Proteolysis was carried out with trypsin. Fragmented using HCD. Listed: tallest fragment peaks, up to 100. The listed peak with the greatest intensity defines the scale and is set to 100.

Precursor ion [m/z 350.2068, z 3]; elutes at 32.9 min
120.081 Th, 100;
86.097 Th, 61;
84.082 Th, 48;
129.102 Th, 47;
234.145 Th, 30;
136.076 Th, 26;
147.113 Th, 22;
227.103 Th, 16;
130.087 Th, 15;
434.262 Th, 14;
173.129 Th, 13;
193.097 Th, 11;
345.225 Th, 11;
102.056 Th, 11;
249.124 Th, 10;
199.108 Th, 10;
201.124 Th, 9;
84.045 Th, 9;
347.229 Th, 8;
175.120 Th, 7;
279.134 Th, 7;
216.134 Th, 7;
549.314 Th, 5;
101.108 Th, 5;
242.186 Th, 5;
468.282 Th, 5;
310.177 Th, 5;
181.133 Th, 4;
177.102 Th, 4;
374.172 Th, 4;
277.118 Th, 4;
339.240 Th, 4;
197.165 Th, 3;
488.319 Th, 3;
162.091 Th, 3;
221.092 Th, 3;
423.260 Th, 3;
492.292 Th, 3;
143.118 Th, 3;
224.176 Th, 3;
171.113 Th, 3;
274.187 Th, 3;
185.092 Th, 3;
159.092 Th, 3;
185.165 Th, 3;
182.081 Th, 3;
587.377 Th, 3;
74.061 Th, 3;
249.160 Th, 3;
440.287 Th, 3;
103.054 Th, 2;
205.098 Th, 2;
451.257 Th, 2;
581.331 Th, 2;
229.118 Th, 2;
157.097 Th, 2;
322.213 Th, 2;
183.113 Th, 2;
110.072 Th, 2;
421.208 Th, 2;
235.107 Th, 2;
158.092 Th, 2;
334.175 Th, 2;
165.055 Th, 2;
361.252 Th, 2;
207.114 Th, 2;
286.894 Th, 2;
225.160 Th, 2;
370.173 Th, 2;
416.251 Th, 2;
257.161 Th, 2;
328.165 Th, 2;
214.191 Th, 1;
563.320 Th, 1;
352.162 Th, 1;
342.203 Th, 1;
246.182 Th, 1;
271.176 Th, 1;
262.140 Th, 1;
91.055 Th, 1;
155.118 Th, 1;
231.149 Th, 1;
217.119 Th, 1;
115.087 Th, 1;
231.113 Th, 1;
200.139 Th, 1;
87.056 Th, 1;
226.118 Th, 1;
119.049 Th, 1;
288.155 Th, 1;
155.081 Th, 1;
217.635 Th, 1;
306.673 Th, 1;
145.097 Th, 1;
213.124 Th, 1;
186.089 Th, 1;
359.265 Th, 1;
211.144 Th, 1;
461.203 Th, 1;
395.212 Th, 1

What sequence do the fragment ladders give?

With a charge of 3+, the precursor at m/z 350.2068 amounts to 1047.599 Da as a neutral molecule.

y ions, from the C-terminus, starting at water plus a proton (19.018):
y1 147.113: +128.095 = K
y2 234.145: +87.032 = S
y3 347.229: +113.084 = L/I
y4 434.262: +87.033 = S
y5 581.331: +147.069 = F
Spacing between the final y ion and MH+: 467.27 = a gap that this step does not resolve

The b ions, taken from the N-terminus, build up from a proton (1.007):
b2 242.186: +241.179 = a gap (could be K + L/I, in either order)
b3 339.240: +97.054 = P
b4 468.282: +129.042 = E

So far the sequence reads {241.179}PEFSLSK, with masses in place of the unread parts. I and L are not distinguished.

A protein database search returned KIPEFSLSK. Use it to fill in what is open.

The gap of 241.179 is KI, calculated 241.179.
Whole peptide: calculated 1047.596 Da, measured 1047.599.

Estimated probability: 99%
Fragment matches:
74.061: y1++
84.045: E-H2O immonium
84.082: K-NH3 immonium
86.097: L/I immonium
101.108: a1
102.056: E immonium
120.081: F immonium
129.102: y1-H2O
130.087: y1-NH3
147.113: y1
173.129: SL-CO internal
183.113: SL-H2O internal
199.108: PE-CO internal
201.124: SL internal
207.114: FS-CO internal
211.144: IP internal
214.191: a2
216.134: y2-H2O
217.119: y2-NH3
217.635: y4++
224.176: b2-H2O
225.160: b2-NH3
227.103: PE internal
234.145: y2
235.107: FS internal
242.186: b2
249.124: EF-CO internal
277.118: EF internal
288.155: SLS internal
322.213: b3-NH3
339.240: b3
347.229: y3
374.172: PEF internal
395.212: y7-H2O++
416.251: y4-H2O
434.262: y4
440.287: a4
451.257: b4-NH3
461.203: PEFS internal
468.282: b4
563.320: y5-H2O
581.331: y5